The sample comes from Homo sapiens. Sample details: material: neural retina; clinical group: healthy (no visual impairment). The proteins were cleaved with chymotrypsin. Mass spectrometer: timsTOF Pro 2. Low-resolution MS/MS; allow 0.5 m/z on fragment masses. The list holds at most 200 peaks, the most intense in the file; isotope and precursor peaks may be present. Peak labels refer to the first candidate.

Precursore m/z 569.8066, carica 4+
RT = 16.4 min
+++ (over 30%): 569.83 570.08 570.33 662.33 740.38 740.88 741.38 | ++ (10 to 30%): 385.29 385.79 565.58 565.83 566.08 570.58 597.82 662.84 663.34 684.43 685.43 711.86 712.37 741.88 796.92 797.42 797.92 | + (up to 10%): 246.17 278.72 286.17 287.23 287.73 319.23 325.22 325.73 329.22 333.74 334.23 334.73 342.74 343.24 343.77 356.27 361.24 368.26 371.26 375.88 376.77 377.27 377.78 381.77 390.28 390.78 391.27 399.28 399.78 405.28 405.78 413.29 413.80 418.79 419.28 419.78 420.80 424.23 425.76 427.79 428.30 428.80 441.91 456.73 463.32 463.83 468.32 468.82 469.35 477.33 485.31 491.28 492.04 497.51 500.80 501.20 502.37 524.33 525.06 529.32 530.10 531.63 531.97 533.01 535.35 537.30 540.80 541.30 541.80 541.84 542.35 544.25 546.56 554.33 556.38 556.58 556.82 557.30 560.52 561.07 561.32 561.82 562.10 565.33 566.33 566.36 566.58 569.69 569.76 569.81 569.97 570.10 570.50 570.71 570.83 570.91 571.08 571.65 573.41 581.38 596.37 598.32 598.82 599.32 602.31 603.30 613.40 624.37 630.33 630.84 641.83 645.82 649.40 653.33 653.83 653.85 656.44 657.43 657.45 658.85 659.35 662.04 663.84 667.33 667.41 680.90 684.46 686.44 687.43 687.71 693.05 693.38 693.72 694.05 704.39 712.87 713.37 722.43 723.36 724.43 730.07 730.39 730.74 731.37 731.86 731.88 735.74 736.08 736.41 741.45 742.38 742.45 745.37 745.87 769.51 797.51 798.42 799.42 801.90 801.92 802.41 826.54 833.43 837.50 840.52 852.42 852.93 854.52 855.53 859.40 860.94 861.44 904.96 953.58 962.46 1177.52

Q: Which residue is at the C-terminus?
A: Y, that is, tyrosine.

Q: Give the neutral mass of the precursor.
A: It is 2275.197 Da, since (m/z − 1.00728) × 4 gives that value.

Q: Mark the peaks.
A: 597.82 = y9++; 662.33 = y10++ +E; 711.86 = y11++ +V; 740.38 = y12++ +G; 796.92 = y13++ +I; 356.27 = b3+ +AKR; 469.35 = b4+ +L; 556.38 = b5+ +S; 684.43 = b6+ +Q; 797.42 = b7+ +I; 854.52 = b8+ +G; 565.58 = prec-H2O++++; 855.53 = b8+ M+1

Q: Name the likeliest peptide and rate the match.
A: AKRLSQIGVENTEENRRLY
ID confidence: almost certain

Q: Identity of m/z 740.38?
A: Ion y12++ is the peak at m/z 740.38: the last 12 residues (GVENTEENRRLY), charge 2+.